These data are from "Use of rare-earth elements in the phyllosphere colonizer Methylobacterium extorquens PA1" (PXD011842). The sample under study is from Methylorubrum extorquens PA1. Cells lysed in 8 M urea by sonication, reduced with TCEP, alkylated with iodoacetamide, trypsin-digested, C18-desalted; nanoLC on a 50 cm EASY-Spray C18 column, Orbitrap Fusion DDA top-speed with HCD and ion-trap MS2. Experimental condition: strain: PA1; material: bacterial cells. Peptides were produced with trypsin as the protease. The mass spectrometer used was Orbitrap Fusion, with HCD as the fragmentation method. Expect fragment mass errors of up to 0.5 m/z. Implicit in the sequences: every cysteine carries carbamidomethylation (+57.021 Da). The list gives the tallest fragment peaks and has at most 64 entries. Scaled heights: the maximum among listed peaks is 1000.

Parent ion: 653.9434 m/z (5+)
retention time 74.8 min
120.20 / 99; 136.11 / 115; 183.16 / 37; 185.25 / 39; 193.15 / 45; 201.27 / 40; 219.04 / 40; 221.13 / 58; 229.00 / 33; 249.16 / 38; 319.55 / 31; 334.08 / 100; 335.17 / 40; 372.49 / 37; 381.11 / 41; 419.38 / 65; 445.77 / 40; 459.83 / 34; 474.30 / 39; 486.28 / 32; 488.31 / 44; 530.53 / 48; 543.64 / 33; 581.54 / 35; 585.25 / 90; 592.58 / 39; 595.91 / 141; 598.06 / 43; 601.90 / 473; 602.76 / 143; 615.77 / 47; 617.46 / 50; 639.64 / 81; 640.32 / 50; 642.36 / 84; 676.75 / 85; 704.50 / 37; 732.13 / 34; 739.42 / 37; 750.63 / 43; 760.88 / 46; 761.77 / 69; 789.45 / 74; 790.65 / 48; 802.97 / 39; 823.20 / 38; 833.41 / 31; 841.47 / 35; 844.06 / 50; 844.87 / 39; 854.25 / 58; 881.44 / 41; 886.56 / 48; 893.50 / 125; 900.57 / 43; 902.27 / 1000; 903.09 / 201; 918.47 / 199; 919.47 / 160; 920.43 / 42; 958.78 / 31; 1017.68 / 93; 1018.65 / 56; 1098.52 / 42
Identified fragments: y3 +MIR 419.38 | y5 +VV 617.46 | y6 +S 704.50 | y7 +H 841.47 | y9 +QE 1098.52 | y16++ 902.27 | y16+++ 601.90 | y17++ +I 958.78 | y17+++ 639.64 | b5 585.25 | b6 +G 642.36 | b7 +F 789.45 | b8 +E 918.47 | b9 +V 1017.68 | y16-H2O+++ 595.91 | b8-H2O 900.57 | immonium F 120.20 | immonium Y 136.11 | b7 isotope 790.65 | b9 isotope 1018.65
Call: VRLTN[Deamidated]GFEVIGYIPGEGHNLQEHSVVMIR
Est. probability: 95%
Calculated monoisotopic mass: 3264.6714 Da; Organism: Methylorubrum extorquens; Neutral mass: 3264.681 Da